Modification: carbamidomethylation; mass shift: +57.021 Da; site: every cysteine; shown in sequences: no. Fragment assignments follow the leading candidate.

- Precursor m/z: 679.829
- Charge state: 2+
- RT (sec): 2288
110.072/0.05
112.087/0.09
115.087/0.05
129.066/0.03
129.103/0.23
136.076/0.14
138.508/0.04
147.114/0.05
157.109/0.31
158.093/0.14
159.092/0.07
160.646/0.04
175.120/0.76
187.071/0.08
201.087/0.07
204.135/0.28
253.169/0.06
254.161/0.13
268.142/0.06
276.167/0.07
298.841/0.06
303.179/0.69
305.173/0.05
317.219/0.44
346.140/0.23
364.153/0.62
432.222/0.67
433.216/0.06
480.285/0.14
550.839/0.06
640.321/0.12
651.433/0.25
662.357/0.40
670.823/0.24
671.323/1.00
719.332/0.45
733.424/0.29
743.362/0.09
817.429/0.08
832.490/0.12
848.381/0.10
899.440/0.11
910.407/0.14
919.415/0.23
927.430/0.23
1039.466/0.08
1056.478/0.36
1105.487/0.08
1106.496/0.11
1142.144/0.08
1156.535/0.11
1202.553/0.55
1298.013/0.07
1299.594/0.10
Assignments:
immonium R-NH3	112.087
internal-GA	129.066
y1-H2O+	157.109
y1-NH3+	158.093
immonium W	159.092
y1+	175.120
internal-EG	187.071
internal-AE	201.087
b2+	254.161
y3+	303.179
y4+	432.222
b5+	640.321
parent-H2O++	670.823
parent-NH3++	671.323
y7+	719.332
y8+	848.381
a8+	899.440
b8-NH3+	910.407
y9+	919.415
b8+	927.430
b9-NH3+	1039.466
b9+	1056.478
y10+	1105.487
y10+ isotope	1106.496
y11+	1202.553
Peptide matches:
1. RPWAEGTEEGAR | confident, 99%
Chemical formula: C57H87N19O20
Share of listed intensity explained: 61%
Cleavages seen: 8 of 11
Protein's organism: Homo sapiens
Neutral mass: 1357.643 Da
Residues whose order the peaks leave open: G6-E8, G10-A11

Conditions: The sample is from Homo sapiens. Frag. method: HCD.